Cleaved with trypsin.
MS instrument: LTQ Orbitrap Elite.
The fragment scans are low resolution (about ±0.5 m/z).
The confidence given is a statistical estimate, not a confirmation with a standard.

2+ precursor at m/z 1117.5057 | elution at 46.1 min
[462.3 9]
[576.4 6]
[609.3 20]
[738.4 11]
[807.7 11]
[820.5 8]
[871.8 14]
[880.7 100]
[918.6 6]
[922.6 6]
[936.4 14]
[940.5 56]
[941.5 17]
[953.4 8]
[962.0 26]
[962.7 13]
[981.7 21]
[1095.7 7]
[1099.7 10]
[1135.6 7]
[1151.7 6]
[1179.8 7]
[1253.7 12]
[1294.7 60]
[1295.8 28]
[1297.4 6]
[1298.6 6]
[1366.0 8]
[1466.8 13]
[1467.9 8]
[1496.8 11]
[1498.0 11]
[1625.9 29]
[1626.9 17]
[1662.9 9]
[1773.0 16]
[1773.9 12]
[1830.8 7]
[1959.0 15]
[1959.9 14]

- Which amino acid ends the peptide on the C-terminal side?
  Residue: lysine (K).

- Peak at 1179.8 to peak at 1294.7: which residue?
  gap=114.9; residue=aspartate (D); residue mass=115.0

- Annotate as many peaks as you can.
  y4 462.3 | y5 609.3 | y6 738.4 | y16++ 880.7 | y8-H2O 922.6 | y8 940.5 | y8 iso1 941.5 | y17++ 962.0 | b9 981.7 | a11 1151.7 | b11 1179.8 | y11 1253.7 | b12 1294.7 | b12 iso1 1295.8 | y13 1466.8 | y13 iso1 1467.9 | b14 1496.8 | b14 iso1 1498.0 | b15 1625.9 | b15 iso1 1626.9 | y15 1662.9 | b16 1773.0 | b16 iso1 1773.9 | b18 1959.0 | b18 iso1 1959.9

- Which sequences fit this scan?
  (pyro)-QAEYPPVGRPTDAMEFGEEK (99%)

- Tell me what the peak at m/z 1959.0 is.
  That peak, m/z 1959.0, is b18: the first 18 residues (QAEYPPVGRPTDAMEFGE), charge 1+.

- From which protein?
  Uncharacterized protein (Tb10.389.1710, Q389D7), residues 151 to 170.